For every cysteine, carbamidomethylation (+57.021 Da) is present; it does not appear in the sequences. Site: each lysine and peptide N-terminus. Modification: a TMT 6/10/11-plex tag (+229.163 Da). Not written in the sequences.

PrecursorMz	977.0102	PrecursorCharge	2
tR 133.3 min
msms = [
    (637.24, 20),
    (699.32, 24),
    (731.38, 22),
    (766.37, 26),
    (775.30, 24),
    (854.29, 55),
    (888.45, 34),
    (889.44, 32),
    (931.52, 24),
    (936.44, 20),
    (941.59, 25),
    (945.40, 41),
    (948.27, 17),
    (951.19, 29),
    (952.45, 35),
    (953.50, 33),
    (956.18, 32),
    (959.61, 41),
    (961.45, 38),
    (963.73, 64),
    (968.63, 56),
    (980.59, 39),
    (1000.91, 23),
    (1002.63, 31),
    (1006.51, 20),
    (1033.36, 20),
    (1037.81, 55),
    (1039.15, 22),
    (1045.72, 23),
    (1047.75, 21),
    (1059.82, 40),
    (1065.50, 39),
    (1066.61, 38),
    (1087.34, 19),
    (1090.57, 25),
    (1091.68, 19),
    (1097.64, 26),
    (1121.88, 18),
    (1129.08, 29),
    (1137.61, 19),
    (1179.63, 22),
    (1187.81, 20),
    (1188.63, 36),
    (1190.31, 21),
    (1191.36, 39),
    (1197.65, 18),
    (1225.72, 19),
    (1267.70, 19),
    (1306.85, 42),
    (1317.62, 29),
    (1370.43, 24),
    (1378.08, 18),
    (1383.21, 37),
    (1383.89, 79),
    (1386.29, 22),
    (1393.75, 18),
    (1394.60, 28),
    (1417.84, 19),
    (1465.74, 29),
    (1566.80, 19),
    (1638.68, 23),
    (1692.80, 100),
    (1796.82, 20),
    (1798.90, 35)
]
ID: SATANTILGEEIFDSR
ID confidence: 90%
Explained intensity: 11% | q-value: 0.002 | From protein: GTPase IMAP family member 7 (GIMAP7, Q8NHV1) | Organism: Homo sapiens | Stretches of unproven order: S1-A4, N5-T6, G9-E10, I12-R16
Fragment matches: 637.24 (y5); 766.37 (y6); 775.30 (b6); 888.45 (b7); 952.45 (y8); 1065.50 (y9); 1187.81 (b10); 1393.75 (y12)

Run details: Sample: Homo sapiens. Enzymatic digestion was performed using trypsin. Fragmentation by CID; spectra measured on Orbitrap Fusion. Fragments were measured at unit resolution, so match them within 0.5 m/z.